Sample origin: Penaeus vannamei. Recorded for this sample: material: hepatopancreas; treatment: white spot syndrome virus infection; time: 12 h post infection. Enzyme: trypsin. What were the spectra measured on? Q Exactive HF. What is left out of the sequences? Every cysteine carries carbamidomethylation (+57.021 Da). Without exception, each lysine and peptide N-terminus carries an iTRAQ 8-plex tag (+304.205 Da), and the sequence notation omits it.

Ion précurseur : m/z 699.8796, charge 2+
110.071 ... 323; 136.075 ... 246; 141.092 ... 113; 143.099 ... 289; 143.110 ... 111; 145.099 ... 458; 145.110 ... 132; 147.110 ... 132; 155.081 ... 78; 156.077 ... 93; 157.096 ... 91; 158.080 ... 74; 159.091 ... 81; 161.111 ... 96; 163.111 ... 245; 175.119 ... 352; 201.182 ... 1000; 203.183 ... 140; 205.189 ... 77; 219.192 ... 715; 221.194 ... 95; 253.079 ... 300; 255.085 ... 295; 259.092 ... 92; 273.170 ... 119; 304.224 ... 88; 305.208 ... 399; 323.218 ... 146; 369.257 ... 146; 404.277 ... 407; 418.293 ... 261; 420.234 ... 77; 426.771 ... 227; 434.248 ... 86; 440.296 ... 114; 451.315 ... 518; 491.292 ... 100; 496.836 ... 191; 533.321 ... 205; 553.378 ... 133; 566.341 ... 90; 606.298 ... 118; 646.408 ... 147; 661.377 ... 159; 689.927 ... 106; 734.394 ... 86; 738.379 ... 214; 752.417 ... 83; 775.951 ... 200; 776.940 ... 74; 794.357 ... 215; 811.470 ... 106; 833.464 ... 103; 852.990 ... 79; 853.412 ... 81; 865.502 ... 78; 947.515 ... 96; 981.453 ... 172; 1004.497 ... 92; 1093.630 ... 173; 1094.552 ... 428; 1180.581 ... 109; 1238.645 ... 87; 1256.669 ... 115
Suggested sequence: LQDVTSFER (confidence 0.55)
Observed mass: 1397.745 Da
Labelled peaks:
y1 +R: 175.119
y6: 738.379
y7 +D: 853.412
y8 +Q: 981.453
b1 +L: 418.293
b3 +QD: 661.377